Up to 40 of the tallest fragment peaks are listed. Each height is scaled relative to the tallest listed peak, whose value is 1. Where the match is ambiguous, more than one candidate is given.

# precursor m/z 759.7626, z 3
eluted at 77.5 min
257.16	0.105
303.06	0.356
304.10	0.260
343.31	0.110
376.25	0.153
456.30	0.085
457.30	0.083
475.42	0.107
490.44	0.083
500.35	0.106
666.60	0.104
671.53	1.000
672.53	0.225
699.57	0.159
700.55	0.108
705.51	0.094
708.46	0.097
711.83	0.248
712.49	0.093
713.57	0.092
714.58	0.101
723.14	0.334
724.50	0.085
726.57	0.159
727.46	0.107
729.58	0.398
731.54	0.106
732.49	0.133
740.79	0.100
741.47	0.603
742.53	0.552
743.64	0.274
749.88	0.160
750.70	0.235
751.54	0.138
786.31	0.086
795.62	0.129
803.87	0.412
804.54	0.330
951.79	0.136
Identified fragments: y4 = 671.53, y5 = 742.53, b13++ = 803.87, y5 13C = 743.64, b11++ = 711.83, y4 13C = 672.53, b5 = 699.57, y1 = 376.25, b16++ = 951.79, b1 = 343.31, y2 = 475.42, y10++ = 666.60, y5-H2O = 724.50, b2 = 456.30
Peptide call: (tmt)-LLTAASC(cam)TTNC(cam)LAPVVK(tmt)
ID confidence: 99%
Lower-ranked matches: none
Elemental formula: C93[13C]8H175N23[15N]2O29S2; Share of listed intensity explained: 44%; Backbone bonds with an ion: 9 of 16; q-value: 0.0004

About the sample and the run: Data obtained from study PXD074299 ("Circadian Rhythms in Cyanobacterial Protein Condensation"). Derived from Synechococcus elongatus PCC 7942 = FACHB-805. Recorded for this sample: strain: PCC 7942; time: dusk; extract: soluble supernatant fraction. The digest was prepared with trypsin. Instrument: Orbitrap Fusion Lumos (fragmentation by CID). MS2 resolution: low (0.5 m/z tolerance).